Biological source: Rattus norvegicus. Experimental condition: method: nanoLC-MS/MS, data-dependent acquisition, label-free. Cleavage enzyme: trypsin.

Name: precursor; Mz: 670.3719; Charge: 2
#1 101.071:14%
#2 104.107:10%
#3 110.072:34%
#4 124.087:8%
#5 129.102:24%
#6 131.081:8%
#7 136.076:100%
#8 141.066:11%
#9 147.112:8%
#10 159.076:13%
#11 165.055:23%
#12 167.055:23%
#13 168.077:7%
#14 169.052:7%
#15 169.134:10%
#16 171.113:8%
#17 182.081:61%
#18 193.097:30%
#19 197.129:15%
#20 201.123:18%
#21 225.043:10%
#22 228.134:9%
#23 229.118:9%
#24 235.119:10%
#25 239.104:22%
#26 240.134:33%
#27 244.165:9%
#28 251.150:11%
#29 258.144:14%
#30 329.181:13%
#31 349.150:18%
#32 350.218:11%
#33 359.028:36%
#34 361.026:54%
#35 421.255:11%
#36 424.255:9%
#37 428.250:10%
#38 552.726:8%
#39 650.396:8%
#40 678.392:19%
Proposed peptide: GTVAVLHPVVQGY
Probability: 99%
Modified residues: none
Molecular formula: C62H98N16O17
Calculated monoisotopic mass: 1338.7296 Da
Precursor error: -0.3 ppm
Share of listed intensity explained: 65%
Bond coverage: 7 of 12
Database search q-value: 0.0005
Measured neutral mass: 1338.729 Da
Cleavage: one end was not made by the enzyme
What each peak is: [(182.081, "y1"), (239.104, "y2"), (159.076, "b2"), (258.144, "b3"), (329.181, "b4"), (428.250, "b5"), (678.392, "b7"), (349.150, "y3-H2O"), (141.066, "b2-H2O"), (240.134, "b3-H2O"), (131.081, "a2"), (650.396, "a7"), (169.134, "int(PV-CO)"), (171.113, "int(VA)"), (197.129, "int(PV)"), (201.123, "int(TV)"), (228.134, "int(VQ)"), (235.119, "int(HP)"), (251.150, "int(LH)"), (350.218, "int(VLH)"), (421.255, "int(AVLH)"), (424.255, "int(PVVQ)"), (101.071, "Q immonium"), (110.072, "H immonium"), (136.076, "Y immonium")]